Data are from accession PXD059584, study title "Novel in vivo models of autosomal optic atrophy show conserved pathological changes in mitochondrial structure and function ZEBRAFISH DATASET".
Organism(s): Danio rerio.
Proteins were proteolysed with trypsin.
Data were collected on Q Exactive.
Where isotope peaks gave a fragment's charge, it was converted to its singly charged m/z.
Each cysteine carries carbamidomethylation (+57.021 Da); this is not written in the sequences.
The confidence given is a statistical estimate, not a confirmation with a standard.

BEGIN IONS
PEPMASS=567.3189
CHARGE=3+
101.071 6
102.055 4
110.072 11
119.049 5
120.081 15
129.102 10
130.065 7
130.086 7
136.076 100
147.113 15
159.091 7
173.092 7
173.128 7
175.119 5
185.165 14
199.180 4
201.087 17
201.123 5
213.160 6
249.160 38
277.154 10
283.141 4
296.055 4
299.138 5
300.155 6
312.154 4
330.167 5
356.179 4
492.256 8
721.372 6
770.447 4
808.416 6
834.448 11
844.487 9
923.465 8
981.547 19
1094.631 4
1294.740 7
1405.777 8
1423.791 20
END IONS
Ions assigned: {"147.113": "y1 +K", "844.487": "y7", "981.547": "y8 +H", "1094.631": "y9 +L", "1294.740": "y11 +SL", "1423.791": "y12 +E", "277.154": "b2 +YL", "129.102": "y1-H2O", "130.086": "y1-NH3", "1405.777": "y12-H2O", "249.160": "a2", "173.128": "int SL-CO", "201.123": "int SL", "312.154": "int LES-H2O", "330.167": "int LES", "101.071": "immonium Q", "102.055": "immonium E", "110.072": "immonium H", "136.076": "immonium Y"}
Rank 1: YLESLLHSQQQLIK [90%]
Modified residues: none; Elemental formula: C77H126N20O23; Calculated mass: 1698.9305 Da; Cleavages seen: 6 of 13; Precursor neutral mass: 1698.935 Da